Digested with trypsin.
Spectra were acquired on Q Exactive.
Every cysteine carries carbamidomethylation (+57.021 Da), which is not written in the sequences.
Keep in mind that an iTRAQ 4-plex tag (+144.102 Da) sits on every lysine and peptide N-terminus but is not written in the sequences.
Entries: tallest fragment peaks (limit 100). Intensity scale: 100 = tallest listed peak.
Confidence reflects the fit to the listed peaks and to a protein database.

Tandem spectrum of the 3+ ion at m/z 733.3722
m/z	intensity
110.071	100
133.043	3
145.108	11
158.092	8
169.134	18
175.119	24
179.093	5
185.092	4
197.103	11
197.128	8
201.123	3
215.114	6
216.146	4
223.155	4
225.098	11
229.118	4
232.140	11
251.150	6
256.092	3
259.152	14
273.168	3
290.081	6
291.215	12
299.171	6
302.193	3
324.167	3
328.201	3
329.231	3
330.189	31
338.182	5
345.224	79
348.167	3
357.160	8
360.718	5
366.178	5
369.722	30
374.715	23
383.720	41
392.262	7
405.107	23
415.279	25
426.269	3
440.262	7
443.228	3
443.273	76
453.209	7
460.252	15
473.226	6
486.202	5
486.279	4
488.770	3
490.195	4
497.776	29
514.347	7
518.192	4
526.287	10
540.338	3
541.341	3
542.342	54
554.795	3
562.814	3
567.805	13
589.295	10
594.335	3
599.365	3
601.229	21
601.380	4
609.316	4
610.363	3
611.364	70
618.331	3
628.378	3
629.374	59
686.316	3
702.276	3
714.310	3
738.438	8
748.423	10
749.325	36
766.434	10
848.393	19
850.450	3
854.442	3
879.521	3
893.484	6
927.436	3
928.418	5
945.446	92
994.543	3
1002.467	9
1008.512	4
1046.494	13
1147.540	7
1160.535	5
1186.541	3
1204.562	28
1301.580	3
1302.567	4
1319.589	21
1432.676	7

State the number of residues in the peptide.
It contains 19 residues.

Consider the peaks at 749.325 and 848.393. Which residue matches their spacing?
Observed 99.068, residue mass 99.068, matched to valine (V).

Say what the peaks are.
175.12 y(1)+; 232.14 y(2)+; 345.22 y(3)+; 460.25 y(4)+; 589.30 y(5)+; 749.33 y(6)+; 848.39 y(7)+; 945.45 y(8)+; 473.23 y(8)++; 1046.49 y(9)+; 1147.54 y(10)+; 1204.56 y(11)+; 1319.59 y(12)+; 1432.68 y(13)+; 259.15 b(1)+; 330.19 b(2)+; 443.27 b(3)+; 542.34 b(4)+; 629.37 b(5)+; 766.43 b(6)+; 383.72 b(6)++; 879.52 b(7)+; 440.26 b(7)++; 994.54 b(8)+; 497.78 b(8)++; 526.29 b(9)++; 927.44 b(16)++; 158.09 y(1)-NH3+; 215.11 y(2)-NH3+; 328.20 y(3)-NH3+; 443.23 y(4)-NH3+; 928.42 y(8)-NH3+; 1186.54 y(11)-H2O+; 1301.58 y(12)-H2O+; 1302.57 y(12)-NH3+; 611.36 b(5)-H2O+; 748.42 b(6)-H2O+; 374.72 b(6)-H2O++; 488.77 b(8)-H2O++; 567.81 b(10)-H2O++; 618.33 b(11)-H2O++; 302.19 a(2)+; 415.28 a(3)+; 514.35 a(4)+; 601.38 a(5)+; 738.44 a(6)+; 169.13 PV-CO internal; 197.10 SH-CO internal; 197.13 PV internal; 201.12 LD-CO internal; 223.16 HL-CO internal; 225.10 SH internal; 229.12 LD internal; 251.15 HL internal; 290.08 CE internal; 324.17 VSH internal; 338.18 SHL internal; 357.16 PVC internal; 366.18 HLD internal; 405.11 CED internal; 453.21 SHLD internal; 486.20 PVCE internal; 518.19 CEDI internal; 601.23 PVCED internal; 714.31 PVCEDI internal; 110.07 immonium H; 133.04 immonium C(cam); 145.11 whole tag

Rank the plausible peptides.
NALVSHLDGTTPVCEDIGR, 0.99

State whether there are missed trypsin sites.
There are none.

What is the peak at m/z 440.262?
m/z 440.262 is assigned as b(7)++, that is, the first 7 residues (NALVSHL), charge 2+.